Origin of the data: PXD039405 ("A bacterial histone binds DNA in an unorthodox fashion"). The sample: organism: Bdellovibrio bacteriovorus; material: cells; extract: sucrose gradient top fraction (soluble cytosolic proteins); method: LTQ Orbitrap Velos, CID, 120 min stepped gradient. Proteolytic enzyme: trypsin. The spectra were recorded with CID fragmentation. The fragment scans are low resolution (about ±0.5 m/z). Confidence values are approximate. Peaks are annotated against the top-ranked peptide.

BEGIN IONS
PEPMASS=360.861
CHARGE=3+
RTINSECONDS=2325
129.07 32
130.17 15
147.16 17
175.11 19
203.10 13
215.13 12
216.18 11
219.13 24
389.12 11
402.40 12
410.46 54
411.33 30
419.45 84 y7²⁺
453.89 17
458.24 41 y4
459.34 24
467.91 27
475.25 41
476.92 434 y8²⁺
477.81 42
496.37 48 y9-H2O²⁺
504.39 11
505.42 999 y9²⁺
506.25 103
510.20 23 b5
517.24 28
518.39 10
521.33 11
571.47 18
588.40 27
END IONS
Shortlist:
#1 AGDEHITPIK - 99%
Chemical formula: C47H77N13O16; Calculated mass: 1079.5611 Da; Intensity explained: 73%; Backbone bonds with an ion: 5 of 9; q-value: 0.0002; Neutral mass: 1079.561 Da